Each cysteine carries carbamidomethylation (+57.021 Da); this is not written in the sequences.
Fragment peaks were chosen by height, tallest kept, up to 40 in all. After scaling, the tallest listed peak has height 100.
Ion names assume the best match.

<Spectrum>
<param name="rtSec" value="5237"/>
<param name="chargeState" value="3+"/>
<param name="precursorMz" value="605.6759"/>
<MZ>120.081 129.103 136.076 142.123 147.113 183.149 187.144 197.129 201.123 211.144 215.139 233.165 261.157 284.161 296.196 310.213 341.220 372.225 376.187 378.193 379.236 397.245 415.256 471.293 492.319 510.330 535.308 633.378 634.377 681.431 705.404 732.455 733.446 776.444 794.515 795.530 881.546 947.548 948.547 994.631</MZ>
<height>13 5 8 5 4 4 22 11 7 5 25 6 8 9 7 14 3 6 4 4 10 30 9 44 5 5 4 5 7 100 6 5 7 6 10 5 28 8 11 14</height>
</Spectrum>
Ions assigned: [(120.08, "F immonium"), (634.38, "y5"), (705.40, "y6"), (776.44, "y7")]
Peptide call: QPATTLSVQLAAIQAFR (confidence 0.60)
Probable co-eluting peptide: LTISIPLPLGGK, 2+, precursor 604.88. Ions: y1 147.11, b2 215.14, y3 261.16, b4 415.26, y5 471.29, y7 681.43, y8 794.52, y9 881.55, y10 994.63

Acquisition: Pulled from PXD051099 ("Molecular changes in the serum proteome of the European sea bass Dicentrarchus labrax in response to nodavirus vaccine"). Sample origin: Dicentrarchus labrax. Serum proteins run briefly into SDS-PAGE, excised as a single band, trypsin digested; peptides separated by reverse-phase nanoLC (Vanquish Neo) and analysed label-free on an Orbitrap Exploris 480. Digestion of the proteins employed trypsin. Acquisition instrument: Orbitrap Exploris 480.